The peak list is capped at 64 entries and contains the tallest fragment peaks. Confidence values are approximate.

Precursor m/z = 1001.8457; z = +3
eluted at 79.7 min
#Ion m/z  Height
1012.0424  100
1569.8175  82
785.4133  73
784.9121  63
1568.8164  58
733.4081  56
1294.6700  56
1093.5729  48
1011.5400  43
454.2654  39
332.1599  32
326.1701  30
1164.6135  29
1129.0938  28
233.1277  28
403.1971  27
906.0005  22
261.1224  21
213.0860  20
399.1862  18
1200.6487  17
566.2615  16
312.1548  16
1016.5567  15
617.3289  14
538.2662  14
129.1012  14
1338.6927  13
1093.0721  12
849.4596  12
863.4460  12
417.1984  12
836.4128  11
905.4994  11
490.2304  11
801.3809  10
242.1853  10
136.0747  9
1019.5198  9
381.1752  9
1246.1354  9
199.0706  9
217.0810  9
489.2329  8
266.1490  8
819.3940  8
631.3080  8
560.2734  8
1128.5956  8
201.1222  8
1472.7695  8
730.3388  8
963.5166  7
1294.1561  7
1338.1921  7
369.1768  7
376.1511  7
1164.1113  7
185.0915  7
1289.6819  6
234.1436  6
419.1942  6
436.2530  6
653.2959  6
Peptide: ESLSPYAAYPDLKPPSSPSPSVPTTSLSK - fairly high, 90%
Modifications: none | Molecular formula: C135H211N31O46 | Calculated monoisotopic mass: 3002.5124 Da | Precursor error: +0.9 ppm | Explained intensity: 67% | Backbone bonds with an ion: 12 of 28 | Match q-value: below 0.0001 | Neutral mass: 3002.515 Da | Residues the ladder does not order: E1-S2, L3-S4, P5-Y6, P10-D11, L12-K13, P14-S17, P18-S19, P20-V22, P23-L27, S28-K29
Annotation: 129.1012 -> y_1-H2O; 136.0747 -> imm Y; 199.0706 -> b_2-H2O; 217.0810 -> b_2; 234.1436 -> y_2; 312.1548 -> b_3-H2O; 326.1701 -> int PDL; 332.1599 -> int PYA; 369.1768 -> int PPSS; 376.1511 -> int YPD; 399.1862 -> b_4-H2O; 403.1971 -> int PYAA; 417.1984 -> b_4; 419.1942 -> int SPYA; 454.2654 -> int PDLK; 489.2329 -> int YPDL; 566.2615 -> int PYAAY; 730.3388 -> b_7-H2O; 733.4081 -> y_7; 784.9121 -> y_16++; 785.4133 -> y_16++ M+1; 801.3809 -> b_8-H2O; 819.3940 -> b_8; 905.4994 -> y_18++; 906.0005 -> y_18++ M+1; 1011.5400 -> y_20++; 1012.0424 -> y_20++ M+1; 1016.5567 -> y_10; 1093.0721 -> y_21++; 1128.5956 -> y_22++; 1164.1113 -> y_23++; 1200.6487 -> y_12; 1294.1561 -> y_25++; 1568.8164 -> y_16; 1569.8175 -> y_16 M+1

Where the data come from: The sample under study is from Lathyrus oleraceus. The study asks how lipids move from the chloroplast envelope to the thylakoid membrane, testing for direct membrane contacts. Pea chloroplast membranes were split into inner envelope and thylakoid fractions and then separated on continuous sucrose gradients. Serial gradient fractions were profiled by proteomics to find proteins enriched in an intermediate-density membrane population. Recorded for this sample: material: chloroplast membrane fraction; extract: sucrose gradient membrane fraction, in-gel tryptic digest. Enzymatic digestion was performed using trypsin. The instrument used was Orbitrap Eclipse.